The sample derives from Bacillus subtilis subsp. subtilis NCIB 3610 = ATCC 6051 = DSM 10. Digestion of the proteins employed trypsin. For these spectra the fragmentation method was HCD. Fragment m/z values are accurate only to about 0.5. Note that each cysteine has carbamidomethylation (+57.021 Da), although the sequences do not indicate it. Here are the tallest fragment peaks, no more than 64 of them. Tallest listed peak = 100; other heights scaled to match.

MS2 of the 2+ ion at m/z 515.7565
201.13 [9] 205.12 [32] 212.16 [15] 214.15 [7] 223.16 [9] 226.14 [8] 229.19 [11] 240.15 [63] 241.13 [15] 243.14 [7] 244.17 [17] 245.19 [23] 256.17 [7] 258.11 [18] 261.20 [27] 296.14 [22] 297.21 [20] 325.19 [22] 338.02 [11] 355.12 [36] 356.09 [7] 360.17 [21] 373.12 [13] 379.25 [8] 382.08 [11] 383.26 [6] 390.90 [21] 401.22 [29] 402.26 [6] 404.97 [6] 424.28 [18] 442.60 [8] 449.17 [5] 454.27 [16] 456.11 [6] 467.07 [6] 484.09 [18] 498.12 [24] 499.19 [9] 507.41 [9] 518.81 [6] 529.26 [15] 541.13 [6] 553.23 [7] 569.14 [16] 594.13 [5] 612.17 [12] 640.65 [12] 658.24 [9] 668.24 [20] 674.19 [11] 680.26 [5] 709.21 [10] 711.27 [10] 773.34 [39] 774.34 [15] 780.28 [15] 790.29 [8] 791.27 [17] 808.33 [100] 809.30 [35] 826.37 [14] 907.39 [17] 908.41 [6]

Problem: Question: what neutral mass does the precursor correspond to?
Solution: The neutral mass is 1029.498 Da, from (m/z − 1.00728) × 2.

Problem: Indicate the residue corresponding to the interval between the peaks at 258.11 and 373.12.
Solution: Measured gap 115.01 versus residue mass 115.03: a match to aspartate (D).

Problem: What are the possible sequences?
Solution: EQDEKPVVS 99%

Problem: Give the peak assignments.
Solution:
- 205.12: y2+
- 401.22: y4+
- 529.26: y5+
- 658.24: y6+
- 773.34: y7+
- 258.11: b2+
- 373.12: b3+
- 826.37: b7+
- 256.17: y5-H2O++
- 240.15: b2-H2O+
- 355.12: b3-H2O+
- 484.09: b4-H2O+
- 612.17: b5-H2O+
- 709.21: b6-H2O+
- 808.33: b7-H2O+
- 907.39: b8-H2O+
- 402.26: y4+ isotope
- 774.34: y7+ isotope
- 809.30: b7-H2O+ isotope

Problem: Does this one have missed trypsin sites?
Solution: There are none.

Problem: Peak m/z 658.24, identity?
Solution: The signal at m/z 658.24 corresponds to y6+, namely the last 6 residues (EKPVVS), charge 1+.